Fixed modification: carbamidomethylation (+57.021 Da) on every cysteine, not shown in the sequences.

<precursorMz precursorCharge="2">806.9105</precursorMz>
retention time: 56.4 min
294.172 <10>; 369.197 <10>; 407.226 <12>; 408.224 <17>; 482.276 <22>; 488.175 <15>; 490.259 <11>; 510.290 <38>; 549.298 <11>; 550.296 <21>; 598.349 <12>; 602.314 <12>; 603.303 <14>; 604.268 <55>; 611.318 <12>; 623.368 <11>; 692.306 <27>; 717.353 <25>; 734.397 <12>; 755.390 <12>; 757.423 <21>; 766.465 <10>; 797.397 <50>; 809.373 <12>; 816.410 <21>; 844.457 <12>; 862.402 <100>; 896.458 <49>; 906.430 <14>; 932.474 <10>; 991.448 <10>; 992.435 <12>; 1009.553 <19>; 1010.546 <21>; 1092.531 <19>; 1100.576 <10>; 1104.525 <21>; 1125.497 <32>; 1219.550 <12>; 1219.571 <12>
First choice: DVGANFIVWEIHGR [90%]
Modified residues: none
Chemical formula: C74H109N21O20
Intensity explained: 32%
Precursor neutral mass: 1611.806 Da
Peaks accounted for:
  369.197 y3
  482.276 y4
  611.318 y5
  797.397 y6
  896.458 y7
  1009.553 y8
  604.268 b6
  717.353 b7
  816.410 b8

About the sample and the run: Sample details: organism: Macaca fascicularis; material: sperm. The digest was prepared with trypsin. Which instrument? timsTOF Pro.